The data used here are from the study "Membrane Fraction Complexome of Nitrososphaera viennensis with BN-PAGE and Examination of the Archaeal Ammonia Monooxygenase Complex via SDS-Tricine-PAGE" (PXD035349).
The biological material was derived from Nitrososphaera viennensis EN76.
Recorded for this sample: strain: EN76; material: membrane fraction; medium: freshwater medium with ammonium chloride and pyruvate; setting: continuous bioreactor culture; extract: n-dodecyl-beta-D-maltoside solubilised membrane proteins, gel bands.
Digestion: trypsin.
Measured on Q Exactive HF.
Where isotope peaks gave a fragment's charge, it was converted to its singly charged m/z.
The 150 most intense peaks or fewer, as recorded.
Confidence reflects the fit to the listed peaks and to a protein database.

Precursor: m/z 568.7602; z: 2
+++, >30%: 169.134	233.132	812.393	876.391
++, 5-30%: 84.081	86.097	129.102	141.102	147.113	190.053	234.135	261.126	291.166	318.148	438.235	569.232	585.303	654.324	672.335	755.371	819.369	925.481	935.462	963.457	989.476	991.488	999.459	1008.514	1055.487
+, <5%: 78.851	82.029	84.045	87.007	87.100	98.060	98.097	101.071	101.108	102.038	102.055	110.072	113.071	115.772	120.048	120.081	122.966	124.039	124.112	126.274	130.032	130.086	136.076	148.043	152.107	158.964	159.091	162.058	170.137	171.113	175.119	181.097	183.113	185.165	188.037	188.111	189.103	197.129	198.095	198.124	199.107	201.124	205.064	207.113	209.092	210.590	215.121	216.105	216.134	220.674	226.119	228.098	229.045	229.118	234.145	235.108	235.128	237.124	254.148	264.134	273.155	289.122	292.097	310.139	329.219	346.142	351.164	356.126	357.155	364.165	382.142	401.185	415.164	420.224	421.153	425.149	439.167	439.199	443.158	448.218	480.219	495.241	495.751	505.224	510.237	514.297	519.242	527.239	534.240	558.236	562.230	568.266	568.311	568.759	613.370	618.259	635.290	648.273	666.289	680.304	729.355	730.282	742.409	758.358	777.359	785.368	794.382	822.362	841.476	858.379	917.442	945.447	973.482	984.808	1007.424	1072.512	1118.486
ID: M[+15.9949]IGM[+15.9949]SFFGSK
P(correct): 99%
PTMs: oxidation on M1 and oxidation on M4
Calculated monoisotopic mass: 1135.5042 Da
Mass error: +1.4 ppm
Share of listed intensity explained: 59%
Bond coverage: 9 of 9
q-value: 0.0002
Protein's organism: Nitrososphaera viennensis
Precursor neutral mass: 1135.506 Da
Order not shown by the fragments: none
Ions assigned: K-NH3 immonium at 84.08; L/I immonium at 86.10; L/I immonium 13C at 87.10; K immonium at 101.11; a1 at 120.05; F immonium at 120.08; y1-H2O at 129.10; y1-NH3 at 130.09; y1 at 147.11; IG internal at 171.11; b2-CH4SO at 197.13; GM[+15.9949] internal at 205.06; SF-CO internal at 207.11; y2-H2O at 216.13; a2 at 233.13; a2 13C at 234.14; y2 at 234.15; SF internal at 235.11; b3-CH4SO at 254.15; b2 at 261.13; y3-H2O at 273.16; y3 at 291.17; GM[+15.9949]S internal at 292.10; b3 at 318.15; M[+15.9949]SF internal at 382.14; y7-H2O^2 at 401.19; y4-H2O at 420.22; y4 at 438.24; GM[+15.9949]SF internal at 439.17; SFFG internal at 439.20; y9^2 at 495.24; precursor^2 at 568.76; y5 at 585.30; b6-CH4SO at 635.29; y6-H2O at 654.32; y6 at 672.34; y7-CH4SO at 755.37; y8-CH4SO at 812.39; y7 at 819.37; y8-H2O at 858.38; y8 at 876.39; y9-CH4SO at 925.48; y9 at 989.48